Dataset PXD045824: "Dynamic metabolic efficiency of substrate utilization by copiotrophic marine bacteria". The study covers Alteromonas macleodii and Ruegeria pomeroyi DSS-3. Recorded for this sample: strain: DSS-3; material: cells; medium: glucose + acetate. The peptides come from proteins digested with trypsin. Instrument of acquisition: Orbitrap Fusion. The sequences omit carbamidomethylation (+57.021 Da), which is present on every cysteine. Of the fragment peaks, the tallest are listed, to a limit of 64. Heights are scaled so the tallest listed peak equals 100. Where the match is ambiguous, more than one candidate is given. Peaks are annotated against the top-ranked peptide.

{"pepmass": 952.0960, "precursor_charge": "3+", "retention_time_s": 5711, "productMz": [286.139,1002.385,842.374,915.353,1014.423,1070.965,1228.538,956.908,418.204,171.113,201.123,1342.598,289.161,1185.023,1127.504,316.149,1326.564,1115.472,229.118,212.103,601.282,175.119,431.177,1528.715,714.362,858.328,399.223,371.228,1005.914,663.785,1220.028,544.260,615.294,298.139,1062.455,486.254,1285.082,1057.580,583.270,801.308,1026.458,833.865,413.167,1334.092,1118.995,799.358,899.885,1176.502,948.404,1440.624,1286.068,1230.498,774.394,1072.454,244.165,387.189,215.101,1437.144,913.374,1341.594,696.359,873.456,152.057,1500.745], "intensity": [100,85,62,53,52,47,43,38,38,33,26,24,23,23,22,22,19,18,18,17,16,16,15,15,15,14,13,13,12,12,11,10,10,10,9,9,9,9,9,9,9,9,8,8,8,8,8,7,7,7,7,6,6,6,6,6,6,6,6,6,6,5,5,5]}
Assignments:
  175.12 y1 +R
  289.16 y2 +N
  418.20 y3 +E
  801.31 y8
  858.33 y9 +G
  915.35 y10 +G
  1002.39 y11 +S
  1115.47 y12 +L
  1326.56 y14 +PN
  663.79 y14^2
  842.37 y17^2 +SRN
  899.89 y18^2 +D
  956.91 y19^2 +N
  1014.42 y20^2 +D
  1070.97 y21^2 +I
  1127.50 y22^2 +L
  1185.02 y23^2 +D
  1228.54 y24^2 +S
  1285.08 y25^2 +L
  1342.60 y26^2 +D
  171.11 b2 +AV
  286.14 b3 +D
  399.22 b4 +L
  486.25 b5 +S
  601.28 b6 +D
  714.36 b7 +L
  1528.72 b14
  833.87 y17-NH3^2
  948.40 y19-NH3^2
  1005.91 y20-NH3^2
  1062.46 y21-NH3^2
  1119.00 y22-NH3^2
  1176.50 y23-NH3^2
  1220.03 y24-NH3^2
  583.27 b6-H2O
  696.36 b7-H2O
  371.23 a4
  201.12 LS internal
  212.10 NP internal
  215.10 VD internal
  229.12 DL internal
  298.14 DLS-H2O internal
  316.15 DLS internal
  431.18 DLSD internal
Match: AVDLSDLIDNDSRNPNLSGGGDGGD[-18.0106]ENR, probability 0.45; else AVDLSDLIDNDSRNPNLSGGGD[-18.0106]GGDENR, probability 0.45; else other, probability 0.10
From protein: Ubiquinol-cytochrome c reductase iron-sulfur subunit (petA, Q5LX56); Location: 87-114; Protein's organism: Ruegeria pomeroyi; Neutral mass: 2853.266 Da